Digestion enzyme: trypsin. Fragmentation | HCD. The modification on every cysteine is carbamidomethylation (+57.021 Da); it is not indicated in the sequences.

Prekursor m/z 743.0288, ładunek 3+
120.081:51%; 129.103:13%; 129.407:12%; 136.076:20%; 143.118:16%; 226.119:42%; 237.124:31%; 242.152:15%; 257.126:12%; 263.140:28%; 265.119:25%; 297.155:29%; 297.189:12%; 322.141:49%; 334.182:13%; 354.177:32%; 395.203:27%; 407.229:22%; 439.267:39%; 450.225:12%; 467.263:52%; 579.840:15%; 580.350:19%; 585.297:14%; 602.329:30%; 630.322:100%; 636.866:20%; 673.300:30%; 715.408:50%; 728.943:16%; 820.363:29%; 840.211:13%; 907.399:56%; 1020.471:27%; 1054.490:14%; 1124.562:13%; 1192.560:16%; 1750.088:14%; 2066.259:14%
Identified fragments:
395.203 y3
673.300 y5
820.363 y6
907.399 y7
1020.471 y8
1192.560 y10
265.119 b2
322.141 b3
1054.490 y19-H2O++
237.124 a2
120.081 Imm-F
136.076 Imm-Y
Best candidate: TYGIPTPAFSTALSFYDGYR [90%]
Monoisotopic mass: 2226.0633 Da; Intensity explained: 36%; Cleavages seen: 8 of 19; Measured neutral mass: 2226.065 Da; Cleavage: one end was not made by the enzyme